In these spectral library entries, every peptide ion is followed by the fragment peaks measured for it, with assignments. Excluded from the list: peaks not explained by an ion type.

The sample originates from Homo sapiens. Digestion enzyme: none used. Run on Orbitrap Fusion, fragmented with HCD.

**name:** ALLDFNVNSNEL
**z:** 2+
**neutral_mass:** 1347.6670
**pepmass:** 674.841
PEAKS
102.05, int 24.9 Imm-E
120.08, int 48.0 Imm-F
132.10, int 46.8 y1
157.13, int 86.9 a2
185.13, int 71.9 b2
202.08, int 22.7 internal NS
229.12, int 13.7 internal LD
243.13, int 44.2 y2-H2O
244.09, int 19.4 internal NE
261.14, int 15.2 y2
262.12, int 18.9 internal FN
298.21, int 26.7 b3
331.12, int 17.7 internal SNE
377.14, int 17.0 internal DFN
413.24, int 37.9 b4
445.17, int 27.8 internal NSNE
462.22, int 13.4 y4
559.24, int 25.6 y5-NH3
560.31, int 41.1 b5
576.26, int 81.2 y5
657.33, int 14.3 b6-NH3
665.84, int 25.2 prec-H2O²⁺
666.33, int 50.6 prec-NH3²⁺
756.39, int 24.3 b7-NH3
772.35, int 14.2 y7-NH3
773.42, int 100.0 b7
789.37, int 26.3 y7
887.46, int 30.3 b8
974.49, int 18.4 b9
1033.46, int 13.6 y9-H2O
1051.46, int 15.9 y9
1088.54, int 22.8 b10
1217.58, int 56.5 b11
Est. probability: 99%